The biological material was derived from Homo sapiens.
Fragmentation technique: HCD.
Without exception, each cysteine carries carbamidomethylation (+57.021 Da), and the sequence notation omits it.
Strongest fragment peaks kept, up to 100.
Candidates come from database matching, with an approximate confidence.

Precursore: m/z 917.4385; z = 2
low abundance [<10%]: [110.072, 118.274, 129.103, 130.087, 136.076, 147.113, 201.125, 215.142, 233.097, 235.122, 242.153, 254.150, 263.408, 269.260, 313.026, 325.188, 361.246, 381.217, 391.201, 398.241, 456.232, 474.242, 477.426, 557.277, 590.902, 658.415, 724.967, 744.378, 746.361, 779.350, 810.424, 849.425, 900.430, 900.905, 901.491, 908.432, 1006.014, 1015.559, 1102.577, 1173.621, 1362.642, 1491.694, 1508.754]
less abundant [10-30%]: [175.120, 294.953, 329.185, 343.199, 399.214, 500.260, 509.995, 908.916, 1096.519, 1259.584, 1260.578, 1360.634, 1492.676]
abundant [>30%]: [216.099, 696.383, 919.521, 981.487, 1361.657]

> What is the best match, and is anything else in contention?
AGLTMTYDGNNPVTSHR
Est. probability: 0.99

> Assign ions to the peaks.
175.12  y1+
399.21  y3+
500.26  y4+
696.38  y6+
810.42  y7+
981.49  y9+
1096.52  y10+
1259.58  y11+
1360.63  y12+
242.15  b3+
343.20  b4+
474.24  b5+
325.19  b4-H2O+
456.23  b5-H2O+
557.28  b6-H2O+
908.43  precursor-H2O++
908.92  precursor-NH3++
110.07  imm H
136.08  imm Y
1260.58  y11+ 13C